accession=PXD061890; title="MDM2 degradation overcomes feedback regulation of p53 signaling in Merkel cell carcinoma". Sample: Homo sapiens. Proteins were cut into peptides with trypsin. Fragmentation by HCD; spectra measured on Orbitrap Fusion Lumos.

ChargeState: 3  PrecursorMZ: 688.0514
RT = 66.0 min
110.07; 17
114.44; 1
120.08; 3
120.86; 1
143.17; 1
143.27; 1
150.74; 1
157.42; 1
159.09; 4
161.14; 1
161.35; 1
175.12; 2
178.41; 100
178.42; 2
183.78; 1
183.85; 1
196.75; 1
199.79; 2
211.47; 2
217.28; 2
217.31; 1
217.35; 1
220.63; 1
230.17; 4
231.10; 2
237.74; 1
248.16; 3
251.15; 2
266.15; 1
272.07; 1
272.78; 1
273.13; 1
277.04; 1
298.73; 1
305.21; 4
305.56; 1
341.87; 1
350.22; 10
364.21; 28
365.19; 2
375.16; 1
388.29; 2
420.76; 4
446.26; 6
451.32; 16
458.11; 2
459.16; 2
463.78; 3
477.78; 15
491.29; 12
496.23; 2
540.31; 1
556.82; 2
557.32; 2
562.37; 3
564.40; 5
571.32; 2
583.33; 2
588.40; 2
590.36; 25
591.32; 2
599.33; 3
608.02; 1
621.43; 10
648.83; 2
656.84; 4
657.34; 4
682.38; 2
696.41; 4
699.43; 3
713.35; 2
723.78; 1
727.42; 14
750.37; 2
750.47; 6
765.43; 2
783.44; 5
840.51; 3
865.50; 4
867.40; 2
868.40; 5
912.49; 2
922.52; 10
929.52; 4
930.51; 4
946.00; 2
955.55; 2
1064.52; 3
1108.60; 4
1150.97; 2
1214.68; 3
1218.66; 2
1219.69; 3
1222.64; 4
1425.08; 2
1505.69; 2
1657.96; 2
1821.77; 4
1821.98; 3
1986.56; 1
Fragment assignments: y1 +K[TMTpro] = 451.32 | y2 +L = 564.40 | y3 +G = 621.43 | y4 +E = 750.47 | y5 +D = 865.50 | y6 +G = 922.52 | y7 +W = 1108.60 | y8 +N = 1222.64 | b1 +[TMTpro]-W = 491.29 | b2 +V = 590.36 | b3 +H = 727.42 | b3^2 = 364.21 | b4 +L = 840.51 | b4^2 = 420.76 | b5^2 +N = 477.78 | b7^2 +WG = 599.33 | b8^2 +D = 656.84 | a2 = 562.37 | a3 = 699.43 | parent-NH3^3 = 682.38 | internal-HL = 251.15 | internal-VHL = 350.22 | internal-HLN = 365.19 | imm. H = 110.07 | imm. W = 159.09 | intact tag = 305.21 | b8^2 isotope = 657.34
Rank 1: [TMTpro]-WVHLNWGDEGLK[TMTpro]
Estimated confidence: 99%
Modifications: a TMTpro tag on the N-terminus and a TMTpro tag on K12
Monoisotopic mass: 2061.1293 Da
Error: +1.5 ppm
Intensity explained: 47%
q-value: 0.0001
Protein: 7SK snRNA methylphosphate capping enzyme (MEPCE, Q7L2J0)
Location: 586-597
Organism: Homo sapiens
Neutral mass: 2061.132 Da
Order not shown by the fragments: none